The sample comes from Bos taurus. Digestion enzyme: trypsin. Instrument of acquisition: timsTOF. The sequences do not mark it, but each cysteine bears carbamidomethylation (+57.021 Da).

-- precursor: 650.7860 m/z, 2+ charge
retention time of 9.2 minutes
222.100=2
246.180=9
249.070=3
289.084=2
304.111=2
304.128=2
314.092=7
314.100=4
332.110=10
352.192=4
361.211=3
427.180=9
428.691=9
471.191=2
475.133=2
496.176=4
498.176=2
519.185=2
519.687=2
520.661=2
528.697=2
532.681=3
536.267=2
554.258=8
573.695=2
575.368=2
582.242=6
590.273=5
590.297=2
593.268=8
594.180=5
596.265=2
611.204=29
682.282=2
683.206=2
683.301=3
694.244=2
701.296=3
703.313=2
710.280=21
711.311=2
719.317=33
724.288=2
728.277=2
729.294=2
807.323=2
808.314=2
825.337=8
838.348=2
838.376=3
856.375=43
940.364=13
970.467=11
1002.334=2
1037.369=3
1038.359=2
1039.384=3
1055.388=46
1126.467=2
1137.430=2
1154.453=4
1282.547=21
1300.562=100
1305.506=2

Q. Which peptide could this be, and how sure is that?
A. DDTIHENDDVK (99%)

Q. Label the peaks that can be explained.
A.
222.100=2 unassigned
246.180=9 y2
249.070=3 unassigned
289.084=2 unassigned
304.111=2 a3
304.128=2 unassigned
314.092=7 unassigned
314.100=4 b3-H2O
332.110=10 b3
352.192=4 unassigned
361.211=3 y3
427.180=9 b4-H2O
428.691=9 y7++
471.191=2 unassigned
475.133=2 unassigned
496.176=4 internal HEND
498.176=2 unassigned
519.185=2 b9-H2O++
519.687=2 b9-NH3++
520.661=2 unassigned
528.697=2 unassigned
532.681=3 unassigned
536.267=2 unassigned
554.258=8 a5
573.695=2 unassigned
575.368=2 unassigned
582.242=6 b5
590.273=5 y5
590.297=2 unassigned
593.268=8 y10++
594.180=5 unassigned
596.265=2 unassigned
611.204=29 unassigned
682.282=2 unassigned
683.206=2 unassigned
683.301=3 unassigned
694.244=2 unassigned
701.296=3 y6-H2O
703.313=2 unassigned
710.280=21 unassigned
711.311=2 unassigned
719.317=33 y6
724.288=2 unassigned
728.277=2 unassigned
729.294=2 unassigned
807.323=2 b7-H2O
808.314=2 b7-NH3
825.337=8 b7
838.348=2 unassigned
838.376=3 y7-H2O
856.375=43 y7
940.364=13 b8
970.467=11 unassigned
1002.334=2 unassigned
1037.369=3 b9-H2O
1038.359=2 b9-NH3
1039.384=3 unassigned
1055.388=46 b9
1126.467=2 a10
1137.430=2 b10-NH3
1154.453=4 b10
1282.547=21 unassigned
1300.562=100 precursor
1305.506=2 unassigned

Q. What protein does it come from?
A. Cytochrome b-c1 complex subunit 7 (UQCRB, P00129), residues 35 to 45.

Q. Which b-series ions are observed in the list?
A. b3, b5, b7, b8, b9 and b10.